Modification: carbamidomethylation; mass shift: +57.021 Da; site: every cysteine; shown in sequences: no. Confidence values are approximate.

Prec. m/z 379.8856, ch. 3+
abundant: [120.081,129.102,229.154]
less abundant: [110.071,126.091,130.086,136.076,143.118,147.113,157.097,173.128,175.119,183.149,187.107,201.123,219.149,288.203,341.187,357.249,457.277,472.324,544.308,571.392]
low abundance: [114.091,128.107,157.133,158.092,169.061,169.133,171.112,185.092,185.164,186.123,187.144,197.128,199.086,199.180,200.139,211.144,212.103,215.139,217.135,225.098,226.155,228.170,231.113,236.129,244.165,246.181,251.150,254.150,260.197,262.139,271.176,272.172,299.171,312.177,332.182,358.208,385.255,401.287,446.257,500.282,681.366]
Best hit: VFPLHSPNVK
Certainty: confident
Alternative assignments: none found
Chemical formula: C54H84N14O13; Calculated monoisotopic mass: 1136.6342 Da; Bond coverage: 6 of 9; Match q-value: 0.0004; Residues the ladder does not order: V1-F2, P3-L4, P7-N8
Peak labels:
m/z 110.071: Imm-H
m/z 120.081: Imm-F
m/z 129.102: y1-H2O
m/z 130.086: y1-NH3
m/z 147.113: y1
m/z 219.149: a2
m/z 228.170: y2-H2O
m/z 229.154: y2-NH3
m/z 246.181: y2
m/z 332.182: b6-H2O²⁺
m/z 341.187: b6²⁺
m/z 446.257: y8²⁺
m/z 457.277: b4
m/z 544.308: y5
m/z 681.366: b6

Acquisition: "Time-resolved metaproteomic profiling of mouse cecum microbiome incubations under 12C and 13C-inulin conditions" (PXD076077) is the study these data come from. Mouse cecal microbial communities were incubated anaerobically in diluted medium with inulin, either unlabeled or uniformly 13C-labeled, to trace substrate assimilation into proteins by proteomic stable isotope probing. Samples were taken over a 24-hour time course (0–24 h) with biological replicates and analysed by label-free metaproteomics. The enzyme used for digestion was trypsin. The measurements used Orbitrap Fusion as the mass spectrometer and HCD for fragmentation.